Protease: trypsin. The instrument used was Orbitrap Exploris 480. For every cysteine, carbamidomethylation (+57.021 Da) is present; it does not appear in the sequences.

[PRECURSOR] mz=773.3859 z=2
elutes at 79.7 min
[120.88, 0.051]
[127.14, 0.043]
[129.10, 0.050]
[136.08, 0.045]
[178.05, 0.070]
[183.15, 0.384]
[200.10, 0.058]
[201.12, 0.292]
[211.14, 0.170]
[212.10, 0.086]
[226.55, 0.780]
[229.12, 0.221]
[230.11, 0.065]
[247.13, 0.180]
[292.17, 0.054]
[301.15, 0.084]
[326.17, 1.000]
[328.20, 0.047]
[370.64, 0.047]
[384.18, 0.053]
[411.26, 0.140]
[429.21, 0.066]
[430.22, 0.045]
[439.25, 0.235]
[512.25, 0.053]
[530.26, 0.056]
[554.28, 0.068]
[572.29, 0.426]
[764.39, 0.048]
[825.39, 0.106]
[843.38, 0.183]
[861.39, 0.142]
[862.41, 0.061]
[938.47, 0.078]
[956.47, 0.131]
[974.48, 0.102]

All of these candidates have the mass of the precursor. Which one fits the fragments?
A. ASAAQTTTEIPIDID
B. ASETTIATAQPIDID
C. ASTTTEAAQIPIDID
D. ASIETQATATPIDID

(A)

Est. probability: 99%
Fragment matches: 212.10 = b3-H2O, 229.12 = y2-H2O, 230.11 = b3, 247.13 = y2, 301.15 = b4, 326.17 = internal PID, 429.21 = b5, 439.25 = internal IPID, 512.25 = b6-H2O, 530.26 = b6, 554.28 = y5-H2O, 572.29 = y5, 764.39 = p-H2O++, 843.38 = b9-H2O, 861.39 = b9, 956.47 = b10-H2O, 974.48 = b10